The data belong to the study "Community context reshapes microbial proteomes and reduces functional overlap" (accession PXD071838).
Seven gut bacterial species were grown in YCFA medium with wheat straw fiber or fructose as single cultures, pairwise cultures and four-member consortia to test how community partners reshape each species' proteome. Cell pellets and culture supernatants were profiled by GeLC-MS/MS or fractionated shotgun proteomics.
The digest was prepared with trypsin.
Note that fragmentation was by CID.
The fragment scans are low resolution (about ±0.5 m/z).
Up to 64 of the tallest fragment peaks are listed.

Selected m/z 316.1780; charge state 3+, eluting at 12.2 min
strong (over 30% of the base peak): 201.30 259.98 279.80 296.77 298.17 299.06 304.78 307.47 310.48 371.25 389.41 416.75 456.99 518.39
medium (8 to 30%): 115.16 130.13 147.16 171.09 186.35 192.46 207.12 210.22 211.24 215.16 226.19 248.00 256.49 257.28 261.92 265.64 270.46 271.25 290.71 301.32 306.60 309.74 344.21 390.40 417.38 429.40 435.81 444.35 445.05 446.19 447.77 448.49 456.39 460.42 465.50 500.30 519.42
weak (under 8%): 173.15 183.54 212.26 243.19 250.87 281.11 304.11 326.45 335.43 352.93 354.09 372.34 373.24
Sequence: NKSVEEIK [0.98]
Theoretical neutral mass: 945.5131 Da
Precursor mass error: -1.0 ppm
Backbone bonds with an ion: 5 of 7
Source protein: Pyruvate, phosphate dikinase (SAMN02745229_00955, A0A1M5W8Z3)
Organism: Butyrivibrio fibrisolvens
Order taken from the database: S3-V4, E6-I7
Explained peaks: y1 (147.16) | y3 (389.41) | y4 (518.39) | y4²⁺ (259.98) | y6²⁺ (352.93) | y7²⁺ (416.75) | b4 (429.40) | b5²⁺ (279.80) | y4-H2O²⁺ (250.87) | b6-H2O²⁺ (335.43) | b4²⁺ or a2 (215.16) | prec-H2O³⁺ (310.48) | y3+i (390.40) | y4+i (519.42)